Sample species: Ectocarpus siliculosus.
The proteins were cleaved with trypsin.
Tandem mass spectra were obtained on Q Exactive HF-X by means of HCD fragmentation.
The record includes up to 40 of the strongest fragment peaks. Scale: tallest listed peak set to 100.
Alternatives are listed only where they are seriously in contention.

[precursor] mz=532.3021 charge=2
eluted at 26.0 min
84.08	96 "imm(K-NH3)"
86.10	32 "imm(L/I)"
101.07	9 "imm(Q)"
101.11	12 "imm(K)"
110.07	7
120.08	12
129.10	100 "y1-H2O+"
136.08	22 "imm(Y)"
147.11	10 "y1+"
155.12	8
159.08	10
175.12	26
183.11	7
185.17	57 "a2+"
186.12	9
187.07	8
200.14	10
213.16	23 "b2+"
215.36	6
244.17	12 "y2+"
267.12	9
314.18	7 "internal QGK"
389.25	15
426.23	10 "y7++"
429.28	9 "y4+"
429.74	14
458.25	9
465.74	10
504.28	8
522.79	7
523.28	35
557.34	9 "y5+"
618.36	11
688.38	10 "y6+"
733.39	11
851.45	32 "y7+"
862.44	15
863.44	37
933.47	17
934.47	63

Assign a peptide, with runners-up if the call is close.
LVYMQGKPK
Estimated confidence: very strong, 99%
Next best: none close

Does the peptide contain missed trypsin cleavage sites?
Missed sites: 0.

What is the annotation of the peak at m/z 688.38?
m/z 688.38 represents y6+, namely the last 6 residues (MQGKPK), charge 1+.

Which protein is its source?
START domain-containing protein (Esi_0006_0149, D8LQJ8), residues 124 to 132.